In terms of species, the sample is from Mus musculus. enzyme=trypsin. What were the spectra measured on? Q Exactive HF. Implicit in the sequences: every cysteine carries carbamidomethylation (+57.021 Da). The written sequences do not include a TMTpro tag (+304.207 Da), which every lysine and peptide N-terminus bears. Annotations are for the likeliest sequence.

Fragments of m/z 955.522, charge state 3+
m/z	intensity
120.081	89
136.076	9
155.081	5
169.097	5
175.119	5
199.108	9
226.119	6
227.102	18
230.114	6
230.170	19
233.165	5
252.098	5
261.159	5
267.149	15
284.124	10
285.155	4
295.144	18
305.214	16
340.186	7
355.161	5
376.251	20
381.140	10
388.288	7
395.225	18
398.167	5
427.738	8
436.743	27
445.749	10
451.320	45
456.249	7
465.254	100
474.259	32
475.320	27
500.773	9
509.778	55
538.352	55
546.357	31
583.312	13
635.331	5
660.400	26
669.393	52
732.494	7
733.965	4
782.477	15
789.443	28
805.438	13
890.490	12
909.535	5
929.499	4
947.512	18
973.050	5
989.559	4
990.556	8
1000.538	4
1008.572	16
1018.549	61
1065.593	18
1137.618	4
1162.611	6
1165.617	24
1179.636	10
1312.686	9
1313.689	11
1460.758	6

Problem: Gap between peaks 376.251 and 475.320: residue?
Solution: They sit 99.069 apart, and that matches valine (V) (residue mass 99.068).

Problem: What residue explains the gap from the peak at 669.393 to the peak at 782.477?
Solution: Difference 113.084, in line with leucine or isoleucine (L/I) (residue mass 113.084).

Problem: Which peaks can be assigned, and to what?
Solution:
120.081  imm F
1018.549  b8
538.352  y2
669.393  y3
451.320  y1
546.357  b3
789.443  b5
475.320  b2
660.400  b4
1165.617  b9
376.251  b1
227.102  int. PE
295.144  int. FF
1065.593  y7
947.512  b7
1008.572  y6
305.214  tag ion
782.477  y4
267.149  int. FF-CO
890.490  b6
1313.689  b10 isotope
284.124  int. GPE
1179.636  y8
199.108  int. PE-CO
1312.686  b10
990.556  y6-H2O
340.186  int. PEI
230.114  int. TGA
1162.611  y8-NH3
155.081  int. GP
233.165  int. FL-CO
398.167  int. NGPE
261.159  int. FL
929.499  b7-H2O
285.155  int. VAN
1137.618  a9
1000.538  b8-H2O

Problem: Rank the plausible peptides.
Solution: AVANETGAFFFLINGPEIMSK
Chance of being right: 99%
Next best: none

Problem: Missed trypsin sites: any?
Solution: None present.

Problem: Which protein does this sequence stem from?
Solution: Transitional endoplasmic reticulum ATPase (Vcp, Q01853), residues 257 to 277.

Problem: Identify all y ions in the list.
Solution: y1, y2, y3, y4, y6, y7 and y8.

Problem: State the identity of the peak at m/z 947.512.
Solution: The annotation at m/z 947.512 is b7, which stands for the first 7 residues (AVANETG), charge 1+.